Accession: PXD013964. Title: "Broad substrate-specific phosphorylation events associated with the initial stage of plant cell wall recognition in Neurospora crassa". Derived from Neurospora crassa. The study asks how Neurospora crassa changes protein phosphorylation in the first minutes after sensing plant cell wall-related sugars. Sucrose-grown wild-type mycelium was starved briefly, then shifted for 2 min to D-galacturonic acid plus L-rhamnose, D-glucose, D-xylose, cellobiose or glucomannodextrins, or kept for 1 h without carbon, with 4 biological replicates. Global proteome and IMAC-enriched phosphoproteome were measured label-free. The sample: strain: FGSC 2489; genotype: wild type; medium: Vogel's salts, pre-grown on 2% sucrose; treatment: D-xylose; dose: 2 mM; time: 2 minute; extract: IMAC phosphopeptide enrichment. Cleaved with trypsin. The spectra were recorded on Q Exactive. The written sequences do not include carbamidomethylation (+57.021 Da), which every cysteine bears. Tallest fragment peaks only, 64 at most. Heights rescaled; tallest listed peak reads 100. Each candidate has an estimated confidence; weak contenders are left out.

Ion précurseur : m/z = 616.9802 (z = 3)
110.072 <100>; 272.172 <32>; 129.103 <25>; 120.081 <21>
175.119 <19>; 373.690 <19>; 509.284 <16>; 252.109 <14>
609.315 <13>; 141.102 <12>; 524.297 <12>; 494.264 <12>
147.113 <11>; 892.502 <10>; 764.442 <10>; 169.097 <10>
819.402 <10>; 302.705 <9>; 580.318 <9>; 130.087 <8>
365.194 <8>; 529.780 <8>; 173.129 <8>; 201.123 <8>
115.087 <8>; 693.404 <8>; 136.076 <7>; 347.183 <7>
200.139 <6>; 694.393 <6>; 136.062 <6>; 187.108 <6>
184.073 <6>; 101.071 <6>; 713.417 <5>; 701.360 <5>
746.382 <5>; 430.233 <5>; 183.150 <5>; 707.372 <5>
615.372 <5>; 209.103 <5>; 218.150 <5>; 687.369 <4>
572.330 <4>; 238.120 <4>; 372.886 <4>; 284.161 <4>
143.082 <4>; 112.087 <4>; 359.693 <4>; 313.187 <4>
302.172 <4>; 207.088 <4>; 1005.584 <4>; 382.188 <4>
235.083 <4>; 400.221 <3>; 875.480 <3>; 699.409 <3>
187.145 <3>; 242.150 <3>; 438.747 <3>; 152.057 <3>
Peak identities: 101.07 Imm-Q | 110.07 Imm-H | 112.09 Imm-R-NH3 | 120.08 Imm-F | 141.10 int(AP-CO) | 169.10 int(AP) | 175.12 y1 | 235.08 b2-NH3 | 242.15 int(LQ) | 252.11 b2 | 272.17 y2 | 313.19 int(LQA) | 347.18 b3-H2O | 365.19 b3 | 373.69 b6++ | 382.19 int(PFH) | 430.23 b7++ | 494.26 b8++ | 509.28 y5-H3PO4 | 529.78 b9++ | 580.32 y6-H3PO4 | 609.32 b5 | 693.40 y7-H3PO4 | 764.44 y8-H3PO4 | 892.50 y9-H3PO4 | 1005.58 y10-H3PO4
Proposed peptides:
- HNLPFHLQALAPAS(+79.97)PR - 99%
Mods: phosphorylation on S14 | Chemical formula: C81H126N25O23P | Monoisotopic mass: 1847.9196 Da | Bonds covered: 9 of 15 | Protein match: RNA binding protein (NCU06684, V5ILH6) | Location: 189-204 | Organism: Neurospora crassa | Residues whose order the peaks leave open: H1-N2, P4-F5, L10-S14